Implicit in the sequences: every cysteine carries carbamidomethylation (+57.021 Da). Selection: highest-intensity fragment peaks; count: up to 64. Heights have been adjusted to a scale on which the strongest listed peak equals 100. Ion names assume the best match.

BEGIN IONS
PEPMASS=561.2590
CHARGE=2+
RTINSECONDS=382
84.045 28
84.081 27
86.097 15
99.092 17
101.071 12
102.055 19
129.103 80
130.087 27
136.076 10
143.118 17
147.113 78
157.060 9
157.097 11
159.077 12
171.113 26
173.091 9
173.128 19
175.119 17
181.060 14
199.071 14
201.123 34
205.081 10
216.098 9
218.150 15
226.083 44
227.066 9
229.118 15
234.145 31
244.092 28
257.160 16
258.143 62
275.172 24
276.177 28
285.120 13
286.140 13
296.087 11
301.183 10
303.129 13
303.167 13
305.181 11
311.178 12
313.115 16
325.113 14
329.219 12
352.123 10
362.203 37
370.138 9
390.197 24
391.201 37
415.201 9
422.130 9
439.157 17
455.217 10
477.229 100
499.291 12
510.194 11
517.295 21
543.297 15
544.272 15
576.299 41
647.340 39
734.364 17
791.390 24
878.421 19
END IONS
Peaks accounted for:
| m/z | ion |
|---|---|
| 477.229 | y5+ |
| 129.103 | y1-H2O+ |
| 147.113 | y1+ |
| 258.143 | internal SAV |
| 226.083 | b2-H2O+ |
| 576.299 | y6+ |
| 647.340 | y7+ |
| 362.203 | y4+ |
| 201.123 | y2-NH3+ |
| 244.092 | b2+ |
| 84.045 | E-H2O immonium |
| 84.081 | K-NH3 immonium |
| 130.087 | y1-NH3+ |
| 171.113 | internal AV |
| 791.390 | y9+ |
| 878.421 | y10+ |
| 102.055 | a1+ |
| 734.364 | y8+ |
| 143.118 | internal AV-CO |
| 313.115 | b3-H2O+ |
| 218.150 | y2+ |
| 286.140 | internal AVN(deam) |
| 303.129 | a3+ |
| 159.077 | internal SA |
| 305.181 | y3+ |
| 370.138 | b4-H2O+ |
| 227.066 | b2-NH3+ |
| 216.098 | a2+ |
Rank 1: ENSGSAVN(deam)GSAK
Posterior probability: 0.99
Modified residues: deamidation on N8 | Precursor mass error: +3.4 ppm | Cleavages seen: 10 of 11 | From protein: Nucleolar protein 16 (CELE_F49E2.5, A0A4V0IKJ7) | Location: 1047-1058 | Species: Caenorhabditis elegans

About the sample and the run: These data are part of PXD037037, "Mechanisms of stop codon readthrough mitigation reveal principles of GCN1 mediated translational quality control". The study's record names Caenorhabditis elegans and Homo sapiens. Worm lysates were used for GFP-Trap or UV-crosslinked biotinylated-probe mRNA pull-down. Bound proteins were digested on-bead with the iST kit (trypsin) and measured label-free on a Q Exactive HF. Peptides were produced with trypsin as the protease. Fragment spectra were generated by HCD and measured on Q Exactive HF.